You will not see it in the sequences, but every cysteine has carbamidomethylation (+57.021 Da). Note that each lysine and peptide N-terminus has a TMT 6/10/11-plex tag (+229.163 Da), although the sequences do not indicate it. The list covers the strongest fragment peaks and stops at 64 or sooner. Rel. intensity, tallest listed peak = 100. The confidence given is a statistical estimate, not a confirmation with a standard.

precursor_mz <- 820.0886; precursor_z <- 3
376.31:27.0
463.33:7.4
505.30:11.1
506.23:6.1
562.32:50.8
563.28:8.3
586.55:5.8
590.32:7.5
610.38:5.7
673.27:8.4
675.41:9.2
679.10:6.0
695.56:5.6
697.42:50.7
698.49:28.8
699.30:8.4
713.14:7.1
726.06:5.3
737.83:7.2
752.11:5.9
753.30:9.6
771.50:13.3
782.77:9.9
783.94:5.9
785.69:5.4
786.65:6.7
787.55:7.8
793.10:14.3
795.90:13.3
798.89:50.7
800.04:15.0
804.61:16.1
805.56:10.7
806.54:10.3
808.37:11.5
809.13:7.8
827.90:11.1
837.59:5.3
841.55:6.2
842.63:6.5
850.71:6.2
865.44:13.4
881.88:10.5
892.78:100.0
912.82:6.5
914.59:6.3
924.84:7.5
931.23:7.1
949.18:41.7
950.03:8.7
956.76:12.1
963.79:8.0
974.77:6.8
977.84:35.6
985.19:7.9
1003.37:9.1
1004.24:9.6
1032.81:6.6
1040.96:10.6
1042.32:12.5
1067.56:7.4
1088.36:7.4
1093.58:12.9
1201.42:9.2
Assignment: QEPIPSDAAQEMQELGEK
Certainty: probable
Formula: C99[13C]8H174N24[15N]2O37S
Share of listed intensity explained: 48%
Bond coverage: 7 of 17
Protein: FYVE and coiled-coil domain-containing protein 1 (FYCO1, Q9BQS8)
Species: Homo sapiens
Precursor neutral mass: 2457.244 Da
Annotation:
y1 376.31
y2 505.30
y3 562.32
y3 isotope 563.28
y4 675.41
b4 697.42
y5-17 787.55
y5 804.61
y5 isotope 805.56
b13^2 827.90
y14^2 881.88
b14^2 892.78
y6-18 914.59
b15^2 949.18
b16^2 977.84
b17^2 or y17-18^2 1042.32
b8 1067.56

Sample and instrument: The sample derives from Homo sapiens. Proteins were digested with trypsin. Instrument: Orbitrap Fusion Lumos, CID. Fragment m/z values are accurate only to about 0.5.